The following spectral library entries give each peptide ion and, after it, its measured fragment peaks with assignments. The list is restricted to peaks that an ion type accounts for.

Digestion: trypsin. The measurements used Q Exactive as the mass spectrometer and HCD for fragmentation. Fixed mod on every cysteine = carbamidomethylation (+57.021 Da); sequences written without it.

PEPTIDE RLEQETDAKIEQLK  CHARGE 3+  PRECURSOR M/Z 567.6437
129.1027 999 (y(1)-H2O)
130.0867 226 (y(1)-NH3)
147.1135 399 (y(1))
371.2369 173 (a(3))
399.2361 138 (b(3))
415.2631 325 (y(7)++)
517.3026 193 (y(4))
527.2980 207 (b(4))
561.9728 97 (precursor-NH3+++)
583.8152 91 (b(10)-H2O++)
630.3864 517 (y(5))
656.3437 277 (b(5))
657.3386 157 (b(11)++)
872.4135 739 (b(7))
943.4448 281 (b(8))
Est. probability: 0.99

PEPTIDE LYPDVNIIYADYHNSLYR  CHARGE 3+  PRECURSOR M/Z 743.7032
175.1185 121 (y(1))
185.0915 249 (int. PD-CO)
200.1389 203 (int. NI-CO)
213.0866 780 (int. PD)
214.1182 123 (int. VN)
228.1336 265 (int. NI)
249.1594 999 (a(2))
277.1541 187 (b(2))
312.1549 393 (int. PDV)
327.2018 128 (int. VNI)
329.1465 216 (int. DVN)
338.1786 87 (y(2))
395.2036 164 (y(6)++)
426.1986 653 (int. PDVN)
442.2292 110 (int. DVNI)
476.7335 154 (y(7)++)
538.2974 218 (y(4))
539.2838 627 (int. PDVNI)
651.3009 247 (y(10)++)
652.3444 498 (y(5))
707.8379 339 (y(11)++)
789.4003 495 (y(6))
952.4702 454 (y(7))
976.9792 202 (y(16)++)
1067.4901 332 (y(8))
1138.5381 640 (y(9))
1301.5902 916 (y(10))
1414.6700 736 (y(11))
1527.7480 150 (y(12))
Est. probability: 0.99

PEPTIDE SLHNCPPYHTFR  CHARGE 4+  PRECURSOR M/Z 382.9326
110.0713 999 (imm. H)
120.0807 207 (imm. F)
133.0430 171 (imm. C(cam))
136.0756 331 (imm. Y)
173.1285 262 (a(2))
175.1193 319 (y(1))
251.1493 350 (int. LH)
252.1078 236 (int. HN)
280.6499 192 (y(4)++)
320.1720 163 (b(3)-H2O)
362.1805 211 (y(5)++)
410.7092 191 (y(6)++)
423.2344 288 (y(3))
450.7253 128 (y(7)-NH3++)
452.2267 171 (b(4))
459.2338 384 (y(7)++)
560.2972 394 (y(4))
723.3547 276 (y(5))
820.4060 200 (y(6))
Est. probability: 0.99

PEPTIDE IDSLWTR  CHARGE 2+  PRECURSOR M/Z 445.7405
86.0964 999 (imm. L/I)
159.0914 34 (imm. W)
175.1190 56 (y(1))
201.1237 136 (a(2))
229.1182 145 (b(2))
259.1411 13 (y(2)-NH3)
276.1657 36 (y(2))
298.1401 36 (b(3)-H2O)
316.1506 40 (b(3))
462.2457 148 (y(3))
575.3283 29 (y(4))
662.3621 182 (y(5))
759.3713 25 (y(6)-H2O)
777.3885 127 (y(6))
Est. probability: 0.99